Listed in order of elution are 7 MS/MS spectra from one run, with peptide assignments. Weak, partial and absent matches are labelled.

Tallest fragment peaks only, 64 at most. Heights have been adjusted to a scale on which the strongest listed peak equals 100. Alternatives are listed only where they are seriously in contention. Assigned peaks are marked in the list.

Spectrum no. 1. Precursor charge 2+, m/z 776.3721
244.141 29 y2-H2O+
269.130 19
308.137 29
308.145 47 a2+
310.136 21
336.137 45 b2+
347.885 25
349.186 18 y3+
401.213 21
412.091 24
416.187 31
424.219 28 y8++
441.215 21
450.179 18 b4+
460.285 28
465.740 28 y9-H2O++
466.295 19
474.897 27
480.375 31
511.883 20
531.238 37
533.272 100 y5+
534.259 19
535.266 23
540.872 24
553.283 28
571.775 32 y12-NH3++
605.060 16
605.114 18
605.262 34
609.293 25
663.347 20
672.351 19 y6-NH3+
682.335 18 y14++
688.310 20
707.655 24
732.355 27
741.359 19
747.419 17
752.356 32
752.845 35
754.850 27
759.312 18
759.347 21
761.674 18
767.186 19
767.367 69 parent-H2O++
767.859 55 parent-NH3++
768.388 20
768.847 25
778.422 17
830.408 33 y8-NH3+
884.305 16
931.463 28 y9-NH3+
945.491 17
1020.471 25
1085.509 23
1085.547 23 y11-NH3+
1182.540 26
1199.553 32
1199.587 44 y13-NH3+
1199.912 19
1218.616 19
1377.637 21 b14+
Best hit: [Carbamidomethyl]-MFGGPGTASRPSSSR [0.85] / M[Carbamidomethyl]FGGPGTASRPSSSR [0.05]
Formula: C63H102N22O22S | Source protein: Vimentin (VIM, P08670)

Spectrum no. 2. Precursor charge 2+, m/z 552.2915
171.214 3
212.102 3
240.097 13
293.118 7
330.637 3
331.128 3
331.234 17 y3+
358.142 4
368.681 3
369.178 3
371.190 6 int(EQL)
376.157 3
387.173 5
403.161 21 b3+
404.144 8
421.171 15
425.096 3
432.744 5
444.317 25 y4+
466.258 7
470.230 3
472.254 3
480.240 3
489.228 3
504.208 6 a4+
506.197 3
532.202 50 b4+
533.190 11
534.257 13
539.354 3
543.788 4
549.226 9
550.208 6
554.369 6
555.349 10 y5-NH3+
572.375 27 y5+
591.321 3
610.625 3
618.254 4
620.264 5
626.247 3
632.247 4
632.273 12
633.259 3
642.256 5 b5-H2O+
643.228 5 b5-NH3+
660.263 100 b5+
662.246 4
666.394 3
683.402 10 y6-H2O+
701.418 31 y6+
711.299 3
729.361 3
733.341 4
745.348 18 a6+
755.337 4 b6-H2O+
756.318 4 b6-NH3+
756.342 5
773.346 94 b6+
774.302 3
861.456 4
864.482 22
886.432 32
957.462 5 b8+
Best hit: [Carbamidomethyl]-M[Oxidation]TPEQLAIK [0.70]

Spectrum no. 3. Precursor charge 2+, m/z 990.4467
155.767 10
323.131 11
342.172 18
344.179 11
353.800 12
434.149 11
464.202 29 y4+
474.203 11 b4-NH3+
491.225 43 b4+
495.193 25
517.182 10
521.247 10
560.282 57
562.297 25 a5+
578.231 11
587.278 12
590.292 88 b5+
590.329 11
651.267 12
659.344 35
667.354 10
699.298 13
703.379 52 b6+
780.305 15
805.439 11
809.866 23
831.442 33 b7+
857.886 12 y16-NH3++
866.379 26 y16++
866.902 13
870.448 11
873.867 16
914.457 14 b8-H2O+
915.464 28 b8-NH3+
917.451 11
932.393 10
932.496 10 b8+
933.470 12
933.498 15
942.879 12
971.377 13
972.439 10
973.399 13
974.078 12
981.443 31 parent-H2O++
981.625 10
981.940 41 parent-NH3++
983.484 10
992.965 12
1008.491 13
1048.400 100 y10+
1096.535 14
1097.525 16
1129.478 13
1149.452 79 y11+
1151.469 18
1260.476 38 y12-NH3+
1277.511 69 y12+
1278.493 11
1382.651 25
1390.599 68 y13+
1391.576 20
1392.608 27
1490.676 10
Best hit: TFNQVIQTGPDEEGSDDK [0.90]
Formula: C82H126N22O35 | Source protein: Importin-7 (IPO7, O95373) | Termini: one end was not made by the enzyme

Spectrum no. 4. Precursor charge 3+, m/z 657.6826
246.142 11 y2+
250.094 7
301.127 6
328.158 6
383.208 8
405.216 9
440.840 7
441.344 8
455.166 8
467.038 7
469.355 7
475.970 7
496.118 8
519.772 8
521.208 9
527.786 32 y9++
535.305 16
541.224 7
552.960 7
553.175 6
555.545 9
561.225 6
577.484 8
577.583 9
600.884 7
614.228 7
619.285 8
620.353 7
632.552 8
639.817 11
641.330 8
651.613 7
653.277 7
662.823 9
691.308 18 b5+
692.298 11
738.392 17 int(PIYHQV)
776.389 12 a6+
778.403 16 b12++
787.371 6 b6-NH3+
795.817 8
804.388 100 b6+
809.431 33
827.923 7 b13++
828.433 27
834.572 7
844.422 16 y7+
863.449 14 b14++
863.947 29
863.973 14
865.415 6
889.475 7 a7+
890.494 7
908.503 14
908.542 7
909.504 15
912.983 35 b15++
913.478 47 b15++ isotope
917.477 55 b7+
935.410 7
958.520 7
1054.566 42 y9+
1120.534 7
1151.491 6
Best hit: EREEFLIPIYHQVAVQ [0.99]
Formula: C91H139N23O26 | Source protein: Acetyl-CoA carboxylase 1 (ACACA, Q13085) | Termini: one end was not made by the enzyme

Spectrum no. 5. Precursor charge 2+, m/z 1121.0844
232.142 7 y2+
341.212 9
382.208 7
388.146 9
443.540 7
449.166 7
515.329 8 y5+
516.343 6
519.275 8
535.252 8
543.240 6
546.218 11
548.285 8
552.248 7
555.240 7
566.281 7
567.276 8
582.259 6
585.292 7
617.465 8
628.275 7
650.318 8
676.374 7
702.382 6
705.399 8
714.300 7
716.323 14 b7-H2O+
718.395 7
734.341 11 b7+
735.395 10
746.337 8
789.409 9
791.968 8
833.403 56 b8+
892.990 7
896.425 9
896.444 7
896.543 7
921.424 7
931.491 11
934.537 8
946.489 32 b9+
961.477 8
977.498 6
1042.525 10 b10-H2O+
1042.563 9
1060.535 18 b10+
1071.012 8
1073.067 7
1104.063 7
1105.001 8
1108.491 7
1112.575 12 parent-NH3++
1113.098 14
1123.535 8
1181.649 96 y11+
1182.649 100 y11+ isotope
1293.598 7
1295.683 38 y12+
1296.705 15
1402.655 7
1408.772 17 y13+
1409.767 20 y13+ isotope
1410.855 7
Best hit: GIDEFTAVINPPQAC[Carbamidomethyl]ILAVGR [0.90]
Formula: C99H161N27O30S | Source protein: Pyruvate dehydrogenase protein X component, mitochondrial (PDHX, O00330) | Termini: one end was not made by the enzyme

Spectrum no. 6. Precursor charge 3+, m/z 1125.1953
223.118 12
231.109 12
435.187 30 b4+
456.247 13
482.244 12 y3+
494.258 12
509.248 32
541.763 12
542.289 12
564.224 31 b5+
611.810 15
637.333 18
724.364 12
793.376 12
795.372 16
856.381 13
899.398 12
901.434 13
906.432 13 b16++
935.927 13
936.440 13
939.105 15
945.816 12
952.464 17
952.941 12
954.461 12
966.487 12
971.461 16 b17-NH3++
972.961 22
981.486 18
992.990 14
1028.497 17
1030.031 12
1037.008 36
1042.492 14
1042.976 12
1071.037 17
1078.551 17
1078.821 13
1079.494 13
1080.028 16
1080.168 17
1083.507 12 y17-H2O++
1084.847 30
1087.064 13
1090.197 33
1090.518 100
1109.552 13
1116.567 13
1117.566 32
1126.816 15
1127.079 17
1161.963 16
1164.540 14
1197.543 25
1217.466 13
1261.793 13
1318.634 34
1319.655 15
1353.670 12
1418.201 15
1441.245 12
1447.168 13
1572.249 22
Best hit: ASFEEASNQLINHIEQFLDTNETPYFM[Carbamidomethyl]K [0.35]

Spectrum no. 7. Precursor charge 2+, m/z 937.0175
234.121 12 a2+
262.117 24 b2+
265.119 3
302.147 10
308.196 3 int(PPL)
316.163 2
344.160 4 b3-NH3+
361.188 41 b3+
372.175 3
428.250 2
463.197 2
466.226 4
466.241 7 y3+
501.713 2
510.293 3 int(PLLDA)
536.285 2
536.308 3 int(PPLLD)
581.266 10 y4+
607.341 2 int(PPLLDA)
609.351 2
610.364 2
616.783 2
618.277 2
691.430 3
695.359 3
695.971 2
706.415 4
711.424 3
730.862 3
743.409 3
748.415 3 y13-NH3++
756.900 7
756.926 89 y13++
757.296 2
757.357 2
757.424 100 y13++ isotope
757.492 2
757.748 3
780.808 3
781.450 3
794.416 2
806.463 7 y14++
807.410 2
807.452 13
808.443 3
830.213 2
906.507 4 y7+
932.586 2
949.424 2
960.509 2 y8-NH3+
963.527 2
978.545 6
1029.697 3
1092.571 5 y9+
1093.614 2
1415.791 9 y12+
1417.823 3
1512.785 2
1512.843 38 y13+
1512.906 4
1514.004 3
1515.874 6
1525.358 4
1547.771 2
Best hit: NFVPPLLDAVLIDYQR [0.90]
Formula: C88H137N21O24 | Source protein: Exportin-1 (XPO1, O14980) | Termini: one end was not made by the enzyme

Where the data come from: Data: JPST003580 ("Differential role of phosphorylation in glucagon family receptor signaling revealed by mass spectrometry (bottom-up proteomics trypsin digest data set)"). The material is from Homo sapiens. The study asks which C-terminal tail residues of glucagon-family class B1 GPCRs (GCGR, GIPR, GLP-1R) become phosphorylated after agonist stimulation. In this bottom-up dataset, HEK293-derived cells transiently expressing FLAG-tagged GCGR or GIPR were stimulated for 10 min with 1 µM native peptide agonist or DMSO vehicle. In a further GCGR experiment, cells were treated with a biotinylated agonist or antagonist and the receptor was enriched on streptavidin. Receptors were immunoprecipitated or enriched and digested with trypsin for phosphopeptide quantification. Experimental condition: strain: FreeStyle 293-F; material: cells; treatment: glucagon (1-29); dose: 1 µM; time: 10 min. Protease: trypsin.